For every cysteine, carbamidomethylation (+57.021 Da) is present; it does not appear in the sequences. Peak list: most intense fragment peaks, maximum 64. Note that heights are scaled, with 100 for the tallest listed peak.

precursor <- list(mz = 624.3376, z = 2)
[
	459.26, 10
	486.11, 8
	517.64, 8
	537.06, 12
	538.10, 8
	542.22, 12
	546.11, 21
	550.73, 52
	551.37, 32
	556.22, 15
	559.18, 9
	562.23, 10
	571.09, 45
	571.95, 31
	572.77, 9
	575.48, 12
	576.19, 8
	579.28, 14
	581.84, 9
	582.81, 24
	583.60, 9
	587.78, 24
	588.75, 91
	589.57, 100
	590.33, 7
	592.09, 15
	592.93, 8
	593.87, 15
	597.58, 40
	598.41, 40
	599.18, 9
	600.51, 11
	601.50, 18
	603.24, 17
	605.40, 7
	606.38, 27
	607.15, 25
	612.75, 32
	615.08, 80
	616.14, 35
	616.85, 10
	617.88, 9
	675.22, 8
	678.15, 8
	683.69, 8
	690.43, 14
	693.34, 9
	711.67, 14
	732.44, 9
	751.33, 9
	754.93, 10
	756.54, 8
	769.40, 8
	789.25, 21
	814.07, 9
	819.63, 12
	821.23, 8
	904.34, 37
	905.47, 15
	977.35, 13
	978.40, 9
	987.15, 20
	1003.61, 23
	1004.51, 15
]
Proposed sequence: FPVN(+0.98)NTLNSLK (probable)
Modified residues: deamidation on N4
Mass error: +3.9 ppm
Intensity explained: 22%
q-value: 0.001
Stretches of unproven order: T6-K11
Fragment annotation: 675.22 is y6, 789.25 is y7 +N, 904.34 is y8 +N(+0.98), 1003.61 is y9 +V, 550.73 is y10++ +P, 459.26 is b4, 769.40 is b7-H2O, 556.22 is b5-NH3 or y5-H2O, 615.08 is precursor-H2O++, 905.47 is y8 isotope, 1004.51 is y9 isotope

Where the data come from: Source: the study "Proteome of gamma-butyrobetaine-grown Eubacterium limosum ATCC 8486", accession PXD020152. The sample is from Eubacterium limosum. Sample conditions: strain: ATCC 8486; genome: CP019962.1; material: cells; treatment: gamma-butyrobetaine as growth substrate; dose: 50 mM; medium: defined anaerobic low salt medium. For digestion, trypsin was used. Which instrument? Orbitrap Fusion. MS2 resolution: low (0.5 m/z tolerance).